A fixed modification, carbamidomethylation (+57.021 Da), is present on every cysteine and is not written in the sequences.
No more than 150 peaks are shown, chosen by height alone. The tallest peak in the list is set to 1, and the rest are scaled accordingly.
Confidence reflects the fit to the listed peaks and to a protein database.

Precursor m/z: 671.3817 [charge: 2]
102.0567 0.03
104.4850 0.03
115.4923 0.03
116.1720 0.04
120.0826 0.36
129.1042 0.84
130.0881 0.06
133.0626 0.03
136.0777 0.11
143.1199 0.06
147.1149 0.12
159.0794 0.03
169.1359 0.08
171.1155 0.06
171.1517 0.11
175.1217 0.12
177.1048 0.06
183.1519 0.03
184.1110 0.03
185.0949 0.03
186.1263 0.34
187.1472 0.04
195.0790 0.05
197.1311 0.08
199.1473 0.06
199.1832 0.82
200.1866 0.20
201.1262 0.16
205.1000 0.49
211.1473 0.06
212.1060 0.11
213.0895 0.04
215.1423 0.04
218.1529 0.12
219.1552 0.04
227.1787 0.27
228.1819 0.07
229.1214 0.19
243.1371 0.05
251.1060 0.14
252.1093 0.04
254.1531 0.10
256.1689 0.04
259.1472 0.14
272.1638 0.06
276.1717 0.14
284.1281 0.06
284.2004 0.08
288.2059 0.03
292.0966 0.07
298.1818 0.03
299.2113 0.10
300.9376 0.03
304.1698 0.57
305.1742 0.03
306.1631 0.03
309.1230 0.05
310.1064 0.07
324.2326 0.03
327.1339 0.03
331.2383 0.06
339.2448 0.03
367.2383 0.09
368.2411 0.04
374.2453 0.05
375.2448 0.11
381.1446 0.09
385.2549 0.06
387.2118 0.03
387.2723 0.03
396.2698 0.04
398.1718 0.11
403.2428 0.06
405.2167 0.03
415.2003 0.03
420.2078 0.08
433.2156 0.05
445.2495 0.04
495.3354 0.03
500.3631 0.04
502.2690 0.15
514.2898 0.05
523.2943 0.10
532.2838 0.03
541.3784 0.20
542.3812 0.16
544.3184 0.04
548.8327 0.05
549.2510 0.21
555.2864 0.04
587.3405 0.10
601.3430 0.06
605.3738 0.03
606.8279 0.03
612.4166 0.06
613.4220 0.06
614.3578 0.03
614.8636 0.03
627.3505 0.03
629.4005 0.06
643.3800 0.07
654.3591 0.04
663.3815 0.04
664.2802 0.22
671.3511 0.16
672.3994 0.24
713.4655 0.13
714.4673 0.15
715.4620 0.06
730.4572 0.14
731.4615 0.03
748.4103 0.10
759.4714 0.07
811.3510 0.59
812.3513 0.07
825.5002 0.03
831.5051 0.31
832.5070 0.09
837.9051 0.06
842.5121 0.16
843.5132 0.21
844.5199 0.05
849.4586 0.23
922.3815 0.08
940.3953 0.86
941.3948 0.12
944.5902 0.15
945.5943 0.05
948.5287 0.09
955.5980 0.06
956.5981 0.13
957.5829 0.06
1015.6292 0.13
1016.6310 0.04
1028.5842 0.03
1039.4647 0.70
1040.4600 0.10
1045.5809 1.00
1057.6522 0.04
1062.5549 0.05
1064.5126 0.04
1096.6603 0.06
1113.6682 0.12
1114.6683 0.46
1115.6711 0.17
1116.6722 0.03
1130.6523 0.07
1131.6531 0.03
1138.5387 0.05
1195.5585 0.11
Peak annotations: y1 = 175.1217 | y2 = 288.2059 | y3 = 387.2723 | y4 = 500.3631 | y5 = 629.4005 | y6 = 730.4572 | y7 = 831.5051 | y8 = 944.5902 | y9 = 1015.6292 | y10 = 1130.6523 | y11²⁺ = 614.3578 | b2 = 212.1060 | b3 = 327.1339 | b4 = 398.1718 | b2-NH3 = 195.0790 | b3-H2O = 309.1230 | b3-NH3 = 310.1064 | b4-NH3 = 381.1446 | a2 = 184.1110 | Imm-E = 102.0567 | y11²⁺ M+1 = 614.8636 | y6 M+1 = 731.4615 | y7 M+1 = 832.5070 | y8 M+1 = 945.5943 | y9 M+1 = 1016.6310 | y10 M+1 = 1131.6531
Proposed peptide: NPDALTTEIVLR
Match confidence: 90%
Lower-ranked matches: none in contention
Mods: none; Chemical formula: C58H100N16O20; Calculated mass: 1340.7300 Da; Mass error: +14.1 ppm; Explained intensity: 11%; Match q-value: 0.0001; Taxon: Carnobacterium divergens
Likely also present: FGVVEFDENMR (2+, m/z 671.82): b2 = 205.1000 | b3 = 304.1698 | y2 = 306.1631 | b4 = 403.2428 | y3 = 420.2078 | b5 = 532.2838 | y4 = 549.2510 | y5 = 664.2802 | y6 = 811.3510 | y7 = 940.3953 | y8 = 1039.4647 | y9 = 1138.5387 | y10 = 1195.5585

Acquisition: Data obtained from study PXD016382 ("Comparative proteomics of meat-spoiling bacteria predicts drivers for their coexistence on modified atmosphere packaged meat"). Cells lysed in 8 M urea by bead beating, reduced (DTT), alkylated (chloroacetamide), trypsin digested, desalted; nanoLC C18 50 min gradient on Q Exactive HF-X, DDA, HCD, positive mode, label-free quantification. Recorded for this sample: material: bacterial cells; medium: meat simulation medium; time: exponential growth phase. The sample was digested using trypsin. Spectra were acquired by HCD fragmentation; the instrument was Q Exactive HF-X.